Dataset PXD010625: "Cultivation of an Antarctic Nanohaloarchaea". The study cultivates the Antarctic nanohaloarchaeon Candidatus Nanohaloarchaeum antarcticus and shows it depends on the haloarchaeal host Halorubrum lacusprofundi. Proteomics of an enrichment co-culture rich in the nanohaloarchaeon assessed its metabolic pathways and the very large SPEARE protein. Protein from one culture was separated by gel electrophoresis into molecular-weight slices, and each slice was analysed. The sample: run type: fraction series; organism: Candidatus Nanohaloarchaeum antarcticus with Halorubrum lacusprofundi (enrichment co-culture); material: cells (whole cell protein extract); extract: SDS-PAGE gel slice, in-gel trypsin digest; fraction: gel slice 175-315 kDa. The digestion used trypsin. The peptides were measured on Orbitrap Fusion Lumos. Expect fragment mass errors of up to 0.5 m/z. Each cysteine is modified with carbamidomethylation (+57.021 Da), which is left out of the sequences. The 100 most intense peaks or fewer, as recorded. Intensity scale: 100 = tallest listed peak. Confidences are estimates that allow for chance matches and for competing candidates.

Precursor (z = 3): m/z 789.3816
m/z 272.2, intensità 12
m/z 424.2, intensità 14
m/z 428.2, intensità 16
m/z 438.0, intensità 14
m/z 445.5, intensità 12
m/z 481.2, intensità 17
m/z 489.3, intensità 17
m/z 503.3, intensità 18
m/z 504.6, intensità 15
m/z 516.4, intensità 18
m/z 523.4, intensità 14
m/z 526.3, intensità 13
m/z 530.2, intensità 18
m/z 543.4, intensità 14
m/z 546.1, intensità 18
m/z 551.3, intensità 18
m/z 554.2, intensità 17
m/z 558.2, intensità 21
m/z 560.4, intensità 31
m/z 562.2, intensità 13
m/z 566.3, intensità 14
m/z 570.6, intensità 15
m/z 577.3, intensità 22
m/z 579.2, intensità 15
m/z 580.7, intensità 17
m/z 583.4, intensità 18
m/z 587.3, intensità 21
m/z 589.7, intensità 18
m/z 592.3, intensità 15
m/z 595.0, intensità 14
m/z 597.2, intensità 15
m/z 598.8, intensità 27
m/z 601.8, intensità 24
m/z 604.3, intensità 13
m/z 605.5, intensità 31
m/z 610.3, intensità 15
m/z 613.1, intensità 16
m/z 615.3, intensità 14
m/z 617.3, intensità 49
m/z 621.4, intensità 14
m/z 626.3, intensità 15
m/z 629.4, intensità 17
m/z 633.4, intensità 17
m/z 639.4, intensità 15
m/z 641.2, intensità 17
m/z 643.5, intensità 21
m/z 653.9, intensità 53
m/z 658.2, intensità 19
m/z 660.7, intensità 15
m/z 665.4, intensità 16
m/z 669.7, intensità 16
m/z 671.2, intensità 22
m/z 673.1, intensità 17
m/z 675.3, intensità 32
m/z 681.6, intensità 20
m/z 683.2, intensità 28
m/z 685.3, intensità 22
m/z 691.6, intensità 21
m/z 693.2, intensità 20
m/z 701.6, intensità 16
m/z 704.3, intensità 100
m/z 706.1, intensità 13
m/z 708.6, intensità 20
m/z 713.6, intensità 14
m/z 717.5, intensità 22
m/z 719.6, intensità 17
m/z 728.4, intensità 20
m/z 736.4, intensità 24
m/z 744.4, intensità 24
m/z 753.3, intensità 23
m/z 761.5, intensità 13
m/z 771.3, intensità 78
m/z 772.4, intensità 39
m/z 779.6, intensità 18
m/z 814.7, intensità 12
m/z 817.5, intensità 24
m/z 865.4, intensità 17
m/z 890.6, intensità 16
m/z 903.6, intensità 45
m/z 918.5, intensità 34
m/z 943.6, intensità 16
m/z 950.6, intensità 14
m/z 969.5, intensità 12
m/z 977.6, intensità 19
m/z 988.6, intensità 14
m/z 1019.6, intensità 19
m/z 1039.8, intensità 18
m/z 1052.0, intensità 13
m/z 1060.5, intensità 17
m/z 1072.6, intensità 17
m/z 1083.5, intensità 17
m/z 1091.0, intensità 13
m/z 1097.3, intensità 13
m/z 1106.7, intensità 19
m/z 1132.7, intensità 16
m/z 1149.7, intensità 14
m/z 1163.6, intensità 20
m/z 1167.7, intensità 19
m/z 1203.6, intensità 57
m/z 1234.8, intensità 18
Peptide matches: {"DVGLGYMELGQPSTTLSGGEAQR": 0.99}
Mods: none
Chemical formula: C99H160N28O37S
Monoisotopic mass: 2365.1220 Da
Mass error: +0.4 ppm
Intensity explained: 23%
Cleavages seen: 13 of 22
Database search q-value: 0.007
Matched peaks:
272.2 b3
424.2 b5-H2O
503.3 y4
560.4 y5
605.5 b6
617.3 y6
704.3 y7
736.4 b7
817.5 y8
865.4 b8
918.5 y9
950.6 a9
1019.6 y10
1106.7 y11
1163.6 b11
1203.6 y12